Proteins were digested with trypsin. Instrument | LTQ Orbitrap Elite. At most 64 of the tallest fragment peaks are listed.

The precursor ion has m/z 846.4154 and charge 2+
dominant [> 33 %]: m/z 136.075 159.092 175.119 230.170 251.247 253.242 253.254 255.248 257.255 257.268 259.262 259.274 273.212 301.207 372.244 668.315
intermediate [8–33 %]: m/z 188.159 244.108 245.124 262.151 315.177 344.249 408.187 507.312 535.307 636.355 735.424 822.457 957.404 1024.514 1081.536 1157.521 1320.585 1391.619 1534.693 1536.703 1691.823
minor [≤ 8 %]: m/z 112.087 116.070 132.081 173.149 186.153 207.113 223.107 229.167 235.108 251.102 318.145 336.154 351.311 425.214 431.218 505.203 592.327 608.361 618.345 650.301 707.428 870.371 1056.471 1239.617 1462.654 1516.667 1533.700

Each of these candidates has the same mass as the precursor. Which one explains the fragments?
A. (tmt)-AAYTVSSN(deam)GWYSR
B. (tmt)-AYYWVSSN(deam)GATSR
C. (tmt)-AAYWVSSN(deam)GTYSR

(tmt)-AAYTVSSN(deam)GWYSR, labeled A. Matched b and y ions per candidate: 18 for A, 4 for B and 9 for C.

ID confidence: 0.99
Fragment annotation: 668.32 -> y(5), 230.17 -> whole tag, 159.09 -> W immonium, 301.21 -> b(1), 372.24 -> b(2), 136.08 -> Y immonium, 273.21 -> a(1), 175.12 -> y(1), 636.36 -> b(4), 535.31 -> b(3), 735.42 -> b(5), 244.11 -> int(GW), 344.25 -> a(2), 1081.54 -> b(9), 245.12 -> y(2)-17, 507.31 -> a(3), 408.19 -> y(3)-17, 1024.51 -> b(8), 1157.52 -> y(10), 1691.82 -> p, 1320.59 -> y(11), 1391.62 -> y(12), 822.46 -> b(6), 957.40 -> y(8), 262.15 -> y(2), 618.35 -> b(4)-18, 608.36 -> a(4), 425.21 -> y(3), 251.10 -> int(YS), 207.11 -> int(AY-28), 112.09 -> R-17 immonium, 318.15 -> int(AYT-18), 1056.47 -> y(9), 707.43 -> a(5), 336.15 -> int(AYT), 870.37 -> y(7), 223.11 -> int(YS-28), 650.30 -> y(5)-18, 235.11 -> int(AY)